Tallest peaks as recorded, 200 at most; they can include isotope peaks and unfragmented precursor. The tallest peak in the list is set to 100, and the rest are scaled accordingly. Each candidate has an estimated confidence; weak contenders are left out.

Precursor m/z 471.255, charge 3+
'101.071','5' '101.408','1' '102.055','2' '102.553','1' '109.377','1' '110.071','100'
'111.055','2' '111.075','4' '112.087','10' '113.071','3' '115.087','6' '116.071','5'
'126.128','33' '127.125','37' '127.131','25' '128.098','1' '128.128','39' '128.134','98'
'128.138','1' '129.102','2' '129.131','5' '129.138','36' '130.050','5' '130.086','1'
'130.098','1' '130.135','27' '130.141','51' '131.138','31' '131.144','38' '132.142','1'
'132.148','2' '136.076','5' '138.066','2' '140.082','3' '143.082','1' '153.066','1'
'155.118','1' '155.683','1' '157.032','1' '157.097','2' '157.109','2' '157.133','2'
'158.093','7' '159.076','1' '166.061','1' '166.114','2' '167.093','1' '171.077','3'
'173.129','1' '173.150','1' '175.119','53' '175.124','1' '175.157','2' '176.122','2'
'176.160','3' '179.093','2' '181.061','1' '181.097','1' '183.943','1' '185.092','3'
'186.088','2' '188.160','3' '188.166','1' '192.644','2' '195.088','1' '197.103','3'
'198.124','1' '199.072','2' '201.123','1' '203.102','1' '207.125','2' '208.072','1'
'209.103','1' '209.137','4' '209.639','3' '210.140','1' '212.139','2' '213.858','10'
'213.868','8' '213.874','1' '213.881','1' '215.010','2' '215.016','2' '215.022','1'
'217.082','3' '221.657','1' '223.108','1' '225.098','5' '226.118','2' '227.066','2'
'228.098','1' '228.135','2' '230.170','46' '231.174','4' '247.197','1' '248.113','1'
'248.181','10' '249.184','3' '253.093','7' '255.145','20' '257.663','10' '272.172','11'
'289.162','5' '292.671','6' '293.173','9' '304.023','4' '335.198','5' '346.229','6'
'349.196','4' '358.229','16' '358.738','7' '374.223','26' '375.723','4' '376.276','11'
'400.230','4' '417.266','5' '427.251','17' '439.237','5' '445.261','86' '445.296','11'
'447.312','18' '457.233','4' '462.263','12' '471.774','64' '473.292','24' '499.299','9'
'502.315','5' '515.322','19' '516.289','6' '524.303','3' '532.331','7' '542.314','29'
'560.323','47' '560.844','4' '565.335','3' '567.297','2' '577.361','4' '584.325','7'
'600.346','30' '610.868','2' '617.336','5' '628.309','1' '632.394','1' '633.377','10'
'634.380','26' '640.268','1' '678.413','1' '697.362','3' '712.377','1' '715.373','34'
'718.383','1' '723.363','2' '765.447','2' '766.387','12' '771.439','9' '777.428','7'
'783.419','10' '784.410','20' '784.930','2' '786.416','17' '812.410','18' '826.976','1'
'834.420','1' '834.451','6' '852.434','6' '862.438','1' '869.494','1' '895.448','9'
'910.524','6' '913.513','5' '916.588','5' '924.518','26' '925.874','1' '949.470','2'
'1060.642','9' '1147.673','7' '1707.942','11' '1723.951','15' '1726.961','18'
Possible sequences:
1. [+229.1629]-GSVSHDTVQPR: 0.99
Modified residues: a TMT 6/10/11-plex tag on the N-terminus | Explained intensity: 59% | Protein match: RalBP1-associated Eps domain-containing protein 1 (REPS1, Q96D71) | Location: 142-152 | Measured neutral mass: 1410.743 Da
Matched peaks:
ion	m/z
immonium Q	101.07
immonium H	110.07
immonium H isotope	111.08
immonium R-NH3	112.09
reporter	126.13
reporter	127.13
reporter	127.13
reporter	128.13
reporter	128.13
reporter	128.14
reporter	129.13
reporter	129.14
reporter	130.14
reporter	130.14
reporter	131.14
reporter	131.14
reporter isotope	132.14
reporter isotope	132.15
y1-H2O	157.11
y1-NH3	158.09
internal TV-CO	173.13
y1	175.12
y1 isotope	176.12
internal SH-CO	197.10
internal QP-CO	198.12
internal DT-H2O	199.07
internal TV	201.12
internal DT	217.08
internal SH	225.10
internal QP	226.12
internal VQ	228.14
cleaved tag	230.17
cleaved tag isotope	231.17
internal HD	253.09
y2-NH3	255.15
y2	272.17
a2	346.23
b5 2+	349.20
b2	374.22
y3	400.23
a3	445.30
b7 2+	457.23
b3	473.29
y4	499.30
a4	532.33
b4-H2O	542.31
b4	560.32
y5	600.35
y6-H2O	697.36
y6	715.37
a6	784.41
b6	812.41
y7-H2O	834.42
y7	852.43
b7-H2O	895.45

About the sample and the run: This one is from Homo sapiens. The sample: material: esophageal biopsy; multiplexed: Barrett's esophagus, paired adjacent normal and non-Barrett's control biopsies. Proteolysis: trypsin. Instrument used: Q Exactive HF-X. Peaks come from MaxQuant's processed lists, in which most multiply charged fragments are given as 1+.